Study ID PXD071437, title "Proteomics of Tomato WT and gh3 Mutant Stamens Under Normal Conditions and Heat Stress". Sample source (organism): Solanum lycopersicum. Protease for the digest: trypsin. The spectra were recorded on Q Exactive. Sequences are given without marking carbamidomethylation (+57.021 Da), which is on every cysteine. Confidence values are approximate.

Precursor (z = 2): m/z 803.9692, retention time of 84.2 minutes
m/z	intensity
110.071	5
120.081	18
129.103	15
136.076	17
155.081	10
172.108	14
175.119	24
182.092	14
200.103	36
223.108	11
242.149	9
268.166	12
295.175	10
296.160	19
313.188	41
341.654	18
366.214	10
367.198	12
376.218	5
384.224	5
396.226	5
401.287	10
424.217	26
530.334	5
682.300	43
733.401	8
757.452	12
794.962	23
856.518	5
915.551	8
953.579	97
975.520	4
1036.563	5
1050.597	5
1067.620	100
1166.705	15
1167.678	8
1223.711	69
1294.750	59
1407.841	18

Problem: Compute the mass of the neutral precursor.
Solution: 1605.924 Da [(m/z − 1.00728) × 2].

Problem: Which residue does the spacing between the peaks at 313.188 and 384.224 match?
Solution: A difference of 71.036 is observed; it matches alanine (A), residue mass 71.037.

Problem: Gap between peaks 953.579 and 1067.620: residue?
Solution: The gap amounts to 114.041; the matching residue is asparagine (N) at residue mass 114.043.

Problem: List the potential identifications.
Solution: QALAGVNPVNIELLR
Posterior probability: 0.99

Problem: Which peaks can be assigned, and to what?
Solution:
172.108 a2
175.119 y1
182.092 b2-H2O
200.103 b2
242.149 internal LAG
295.175 b3-H2O
296.160 b3-NH3
313.188 b3
366.214 b4-H2O
367.198 b4-NH3
384.224 b4
401.287 y3
424.217 b5-NH3
530.334 y4
733.401 b8-H2O
757.452 y6
794.962 prec-H2O^2
856.518 y7
953.579 y8
1050.597 y9-NH3
1067.620 y9
1223.711 y11
1294.750 y12
1407.841 y13

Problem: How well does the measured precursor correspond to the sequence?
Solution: Using the theoretical m/z of 803.9674, one obtains an error of +2.2 ppm.